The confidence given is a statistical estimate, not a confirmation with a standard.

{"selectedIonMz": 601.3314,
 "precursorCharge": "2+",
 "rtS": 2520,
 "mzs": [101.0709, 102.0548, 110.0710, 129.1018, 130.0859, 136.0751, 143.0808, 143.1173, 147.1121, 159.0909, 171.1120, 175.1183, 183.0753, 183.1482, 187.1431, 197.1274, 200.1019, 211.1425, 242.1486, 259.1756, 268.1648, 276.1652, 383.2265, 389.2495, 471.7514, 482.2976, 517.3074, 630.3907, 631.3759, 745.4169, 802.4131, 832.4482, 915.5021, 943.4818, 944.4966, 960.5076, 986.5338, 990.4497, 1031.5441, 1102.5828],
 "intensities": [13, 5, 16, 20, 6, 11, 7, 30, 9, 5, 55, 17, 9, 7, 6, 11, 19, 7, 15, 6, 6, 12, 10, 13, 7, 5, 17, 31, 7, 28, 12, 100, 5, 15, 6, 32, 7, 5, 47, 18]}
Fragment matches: y1 (175.1183); y2 (276.1652); y3 (389.2495); y4 (517.3074); y5 (630.3907); y6 (745.4169); y7 (832.4482); y8 (960.5076); y9 (1031.5441); y10 (1102.5828); b2 (171.1120); b3 (242.1486); y8-NH3 (943.4818); y8-H2O²⁺ (471.7514); a2 (143.1173); internal-AA (143.0808); internal-AQ (200.1019); imm. Q (101.0709)
Proposed peptides:
- VAAQSDLQLTR, probability 0.99
Mass error: +1.7 ppm
Explained intensity: 72%
Bonds covered: 10 of 10
Protein: Methyltransferase domain-containing protein (VC_1906, Q9KQU2)
Residues: 239-249
Species: Vibrio cholerae

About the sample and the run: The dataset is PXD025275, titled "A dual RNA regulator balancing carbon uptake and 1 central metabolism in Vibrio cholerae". Sample source (organism): Vibrio cholerae O1 biovar El Tor str. N16961. Co-immunoprecipitation proteomics to identify proteins binding the small protein VcdP in Vibrio cholerae. Wild-type cells carrying an empty vector control or a SPA-tagged VcdP over-expression plasmid were pulled down with anti-FLAG antibody, in three replicates each. Sample conditions: material: cell lysate immunoprecipitate; genotype: wild type with SPA-tagged vcdP over-expression plasmid; treatment: anti-FLAG pull-down; medium: LB; time: mid-log phase. The proteins had been digested by trypsin. Spectra from Q Exactive Plus, fragmentation method HCD.